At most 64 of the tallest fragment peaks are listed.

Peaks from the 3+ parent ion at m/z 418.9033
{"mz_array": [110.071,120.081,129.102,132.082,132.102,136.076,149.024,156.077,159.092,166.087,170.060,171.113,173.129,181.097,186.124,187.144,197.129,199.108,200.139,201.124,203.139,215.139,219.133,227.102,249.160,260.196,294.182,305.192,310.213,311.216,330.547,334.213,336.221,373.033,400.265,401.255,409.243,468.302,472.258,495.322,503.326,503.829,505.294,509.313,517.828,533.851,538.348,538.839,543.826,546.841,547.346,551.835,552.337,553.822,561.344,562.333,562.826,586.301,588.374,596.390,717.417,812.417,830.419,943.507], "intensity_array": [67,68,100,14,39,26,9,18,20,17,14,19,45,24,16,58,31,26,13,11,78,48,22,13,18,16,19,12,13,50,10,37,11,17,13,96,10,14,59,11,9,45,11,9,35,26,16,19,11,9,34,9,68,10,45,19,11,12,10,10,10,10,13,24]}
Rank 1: PTIPEEEAKKL 99%
Intensity explained: 15%
Protein: Peroxiredoxin-6 (PRDX6, P30041)
Species: Homo sapiens
Measured neutral mass: 1253.688 Da
Fragment matches:
| m/z | ion |
|---|---|
| 132.102 | y1 +L |
| 260.196 | y2 +K |
| 588.374 | y5 +EAK |
| 717.417 | y6 +E |
| 943.507 | y8 +PE |
| 472.258 | y8++ |
| 199.108 | b2 +PT |
| 409.243 | b4 +IP |
| 181.097 | b2-H2O |
| 294.182 | b3-H2O |
| 171.113 | a2 |

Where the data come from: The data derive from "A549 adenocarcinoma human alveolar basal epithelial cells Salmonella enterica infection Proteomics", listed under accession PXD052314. Species listed for the study: Escherichia coli and Homo sapiens. Conditions of this sample: strain: A549; material: cells. Enzyme: none (no digestion step). These are HCD spectra acquired on Orbitrap Exploris 480.